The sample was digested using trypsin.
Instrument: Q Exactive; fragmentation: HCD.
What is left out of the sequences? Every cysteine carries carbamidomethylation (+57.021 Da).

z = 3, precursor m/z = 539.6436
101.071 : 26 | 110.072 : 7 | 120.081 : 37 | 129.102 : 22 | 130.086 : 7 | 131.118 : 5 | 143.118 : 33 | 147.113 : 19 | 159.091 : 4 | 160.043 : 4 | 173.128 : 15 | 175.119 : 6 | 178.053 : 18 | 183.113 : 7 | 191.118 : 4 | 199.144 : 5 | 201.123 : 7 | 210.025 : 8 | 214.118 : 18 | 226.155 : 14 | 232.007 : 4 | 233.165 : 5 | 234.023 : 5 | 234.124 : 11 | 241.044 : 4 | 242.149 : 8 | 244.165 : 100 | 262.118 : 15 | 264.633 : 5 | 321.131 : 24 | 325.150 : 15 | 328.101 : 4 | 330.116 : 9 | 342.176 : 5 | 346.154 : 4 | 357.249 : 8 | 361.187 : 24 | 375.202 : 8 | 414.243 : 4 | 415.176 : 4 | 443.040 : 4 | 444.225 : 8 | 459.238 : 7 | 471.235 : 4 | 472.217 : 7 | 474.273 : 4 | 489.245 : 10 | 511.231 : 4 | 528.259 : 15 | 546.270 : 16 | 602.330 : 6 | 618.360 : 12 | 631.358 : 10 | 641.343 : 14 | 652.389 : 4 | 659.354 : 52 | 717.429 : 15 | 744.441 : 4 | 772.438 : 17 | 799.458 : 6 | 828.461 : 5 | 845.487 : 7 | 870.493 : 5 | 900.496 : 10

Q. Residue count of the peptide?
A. Residue count: 14.

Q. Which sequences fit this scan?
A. KGCLSLLQVNFIPK
Confidence in the match: 99%

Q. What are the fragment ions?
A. 244.165 [y2], 659.354 [b6], 120.081 [imm(F)], 101.071 [imm(Q)], 361.187 [VNF internal], 129.102 [y1-18], 147.113 [y1], 214.118 [VN internal], 772.438 [b7], 546.270 [b5], 173.128 [LS-28 internal], 528.259 [b5-18], 262.118 [NF internal], 717.429 [y6], 226.155 [y2-18], 641.343 [b6-18], 618.360 [y5], 234.124 [NF-28 internal], 631.358 [a6], 489.245 [QVNF internal], 900.496 [b8], 357.249 [y3], 242.149 [LQ internal], 375.202 [NFI internal], 130.086 [y1-17], 201.123 [LS internal], 459.238 [b4], 183.113 [LS-18 internal], 845.487 [y7], 828.461 [y7-17], 264.633 [b5-18^2+], 342.176 [QVN internal], 346.154 [b3], 474.273 [VNFI internal], 744.441 [a7]

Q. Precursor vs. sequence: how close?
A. The expected m/z is 539.6446, making the error -1.9 ppm.

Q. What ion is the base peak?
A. m/z 244.165 is identified as y2, representing the last 2 residues (PK), charge 1+.

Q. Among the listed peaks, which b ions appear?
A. b3, b4, b5, b6, b7 and b8.

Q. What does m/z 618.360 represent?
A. m/z 618.360 = y5; the last 5 residues (NFIPK), charge 1+.